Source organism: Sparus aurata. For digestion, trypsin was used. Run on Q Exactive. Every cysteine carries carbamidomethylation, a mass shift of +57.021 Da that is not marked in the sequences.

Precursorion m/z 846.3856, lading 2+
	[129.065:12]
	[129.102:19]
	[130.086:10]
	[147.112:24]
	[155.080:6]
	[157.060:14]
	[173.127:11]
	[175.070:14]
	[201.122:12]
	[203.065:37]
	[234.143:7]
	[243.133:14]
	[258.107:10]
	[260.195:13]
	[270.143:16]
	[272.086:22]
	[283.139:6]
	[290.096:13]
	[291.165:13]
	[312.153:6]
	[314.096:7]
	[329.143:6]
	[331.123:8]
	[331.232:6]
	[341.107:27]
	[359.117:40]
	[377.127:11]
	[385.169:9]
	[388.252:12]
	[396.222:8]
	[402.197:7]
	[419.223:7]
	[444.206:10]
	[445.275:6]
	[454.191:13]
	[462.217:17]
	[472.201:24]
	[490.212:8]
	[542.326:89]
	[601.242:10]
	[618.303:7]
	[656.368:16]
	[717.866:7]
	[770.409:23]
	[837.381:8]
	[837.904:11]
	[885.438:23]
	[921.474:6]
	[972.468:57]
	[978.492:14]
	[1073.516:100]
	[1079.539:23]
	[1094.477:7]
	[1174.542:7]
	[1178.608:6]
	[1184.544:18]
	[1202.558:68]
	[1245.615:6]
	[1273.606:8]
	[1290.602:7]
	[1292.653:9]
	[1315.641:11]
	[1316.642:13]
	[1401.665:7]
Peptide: SDSSLETSDNNPGGALK - 0.99
Modifications: none
Chemical formula: C67H110N20O31
Precursor error: -4.7 ppm
Intensity explained: 73%
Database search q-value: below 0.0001
Taxon: Sparus aurata
Explained peaks: 147.112 y1, 260.195 y2, 331.232 y3, 388.252 y4, 445.275 y5, 542.326 y6, 656.368 y7, 770.409 y8, 885.438 y9, 972.468 y10, 1073.516 y11, 1202.558 y12, 1315.641 y13, 203.065 b2, 290.096 b3, 377.127 b4, 490.212 b5, 129.102 y1-H2O, 130.086 y1-NH3, 1184.544 y12-H2O, 272.086 b3-H2O, 359.117 b4-H2O, 472.201 b5-H2O, 601.242 b6-H2O, 175.070 a2, 462.217 a5, 837.381 precursor-H2O^2, 129.065 internal GA, 155.080 internal PG, 173.127 internal SL-CO, 201.122 internal SL, 243.133 internal LE, 283.139 internal PGGA, 396.222 internal PGGAL, 1316.642 y13 13C